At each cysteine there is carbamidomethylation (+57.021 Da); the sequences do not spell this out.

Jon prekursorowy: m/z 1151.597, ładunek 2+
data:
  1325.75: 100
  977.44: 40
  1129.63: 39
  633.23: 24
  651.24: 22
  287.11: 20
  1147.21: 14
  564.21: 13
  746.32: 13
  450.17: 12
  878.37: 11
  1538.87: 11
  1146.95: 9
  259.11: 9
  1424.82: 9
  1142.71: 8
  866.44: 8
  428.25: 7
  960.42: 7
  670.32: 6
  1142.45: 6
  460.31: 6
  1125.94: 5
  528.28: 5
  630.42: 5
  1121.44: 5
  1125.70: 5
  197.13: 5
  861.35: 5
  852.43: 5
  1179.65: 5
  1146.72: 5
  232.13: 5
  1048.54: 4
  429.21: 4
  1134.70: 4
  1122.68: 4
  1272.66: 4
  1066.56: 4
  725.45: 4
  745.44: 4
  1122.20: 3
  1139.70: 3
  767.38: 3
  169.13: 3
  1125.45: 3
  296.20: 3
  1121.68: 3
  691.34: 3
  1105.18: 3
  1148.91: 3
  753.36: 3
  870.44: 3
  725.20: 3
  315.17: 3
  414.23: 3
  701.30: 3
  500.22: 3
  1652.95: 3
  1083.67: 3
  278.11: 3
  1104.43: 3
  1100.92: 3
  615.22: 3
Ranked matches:
1. [Delta:H(2)C(2)]-EMYNSLNVPVPGMVDAVTVLK: 90%
PTMs: an acetaldehyde adduct on the N-terminus | Protein's organism: Synechocystis sp. | Residues the ladder does not order: E1-M2, P9-V10, P11-V14, A16-V17, T18-K21
Assigned peaks: {"internal-VP-CO": 169.13, "internal-VP": 197.13, "a_2": 259.11, "internal-YN": 278.11, "b_2": 287.11, "internal-VPV": 296.20, "internal-NSL": 315.17, "internal-SLNV": 414.23, "internal-NSLN": 429.21, "b_3": 450.17, "y_4": 460.31, "internal-PGMVD": 500.22, "b_4": 564.21, "y_6": 630.42, "b_5-H2O": 633.23, "b_5": 651.24, "y_7": 745.44, "b_6-H2O": 746.32, "b_7-NH3": 861.35, "b_7": 878.37, "b_8-NH3": 960.42, "b_8": 977.44, "y_11": 1129.63, "y_13": 1325.75, "y_14": 1424.82, "y_15": 1538.87}

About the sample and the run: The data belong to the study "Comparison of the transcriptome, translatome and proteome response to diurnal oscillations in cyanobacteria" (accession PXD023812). Species of origin: Synechocystis sp. PCC 6803 substr. GT-I. Proteins were cut into peptides with trypsin. Precursors were fragmented using HCD; instrument: Q Exactive HF.